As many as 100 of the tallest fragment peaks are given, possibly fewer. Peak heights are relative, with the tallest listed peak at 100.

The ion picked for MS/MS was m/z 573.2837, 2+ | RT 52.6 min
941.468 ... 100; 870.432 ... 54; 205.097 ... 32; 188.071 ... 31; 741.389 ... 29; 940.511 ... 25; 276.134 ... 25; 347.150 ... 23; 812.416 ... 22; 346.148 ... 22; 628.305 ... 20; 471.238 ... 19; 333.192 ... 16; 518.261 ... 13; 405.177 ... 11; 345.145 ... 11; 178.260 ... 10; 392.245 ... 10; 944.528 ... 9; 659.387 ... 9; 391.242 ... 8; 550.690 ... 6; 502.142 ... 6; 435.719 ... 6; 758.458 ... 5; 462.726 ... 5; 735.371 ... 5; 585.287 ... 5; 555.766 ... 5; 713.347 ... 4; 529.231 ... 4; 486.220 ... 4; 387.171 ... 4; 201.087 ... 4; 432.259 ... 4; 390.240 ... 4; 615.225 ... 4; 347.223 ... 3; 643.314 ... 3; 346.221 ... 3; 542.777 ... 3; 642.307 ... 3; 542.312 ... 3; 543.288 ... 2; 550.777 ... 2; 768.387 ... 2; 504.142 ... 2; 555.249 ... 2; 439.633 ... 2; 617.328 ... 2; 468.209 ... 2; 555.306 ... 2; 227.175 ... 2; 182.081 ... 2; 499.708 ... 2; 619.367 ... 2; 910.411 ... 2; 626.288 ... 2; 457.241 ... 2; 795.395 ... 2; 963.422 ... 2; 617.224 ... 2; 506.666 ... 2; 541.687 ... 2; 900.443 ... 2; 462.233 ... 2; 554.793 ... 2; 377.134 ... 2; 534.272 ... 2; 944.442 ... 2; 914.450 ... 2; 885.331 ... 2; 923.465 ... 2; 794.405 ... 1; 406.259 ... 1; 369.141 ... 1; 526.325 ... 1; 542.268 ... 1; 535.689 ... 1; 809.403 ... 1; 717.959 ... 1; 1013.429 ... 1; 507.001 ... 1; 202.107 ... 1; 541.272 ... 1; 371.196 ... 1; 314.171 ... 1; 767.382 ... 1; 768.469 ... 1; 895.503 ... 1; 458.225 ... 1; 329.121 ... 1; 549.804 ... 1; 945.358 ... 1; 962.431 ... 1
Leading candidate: RENEVLEAW (99%)
Molecular formula: C50H76N14O17; Cleavages seen: 5 of 8; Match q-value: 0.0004; From protein: Spectrin beta chain, non-erythrocytic 1 (SPTBN1, Q01082); Residues the ladder does not order: R1-E4
Labelled peaks: 201.087 -> int EA, 205.097 -> y1, 276.134 -> y2, 314.171 -> int LEA, 371.196 -> b6(2+), 387.171 -> y3-H2O, 405.177 -> y3, 435.719 -> b7(2+), 462.233 -> b8-H2O(2+), 462.726 -> b8-NH3(2+), 471.238 -> b8(2+), 518.261 -> y4, 529.231 -> b4, 617.328 -> y5, 628.305 -> b5, 741.389 -> b6, 870.432 -> b7, 923.465 -> b8-H2O, 941.468 -> b8

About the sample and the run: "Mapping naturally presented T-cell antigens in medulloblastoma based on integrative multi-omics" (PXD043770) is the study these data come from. In terms of species, the sample is from Homo sapiens. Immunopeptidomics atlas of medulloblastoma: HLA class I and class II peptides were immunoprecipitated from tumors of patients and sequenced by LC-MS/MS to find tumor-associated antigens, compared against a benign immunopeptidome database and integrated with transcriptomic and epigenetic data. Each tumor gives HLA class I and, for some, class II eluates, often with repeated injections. No protease was added before measurement. Mass spectrometer: Orbitrap Fusion Lumos. Fragmentation method: CID.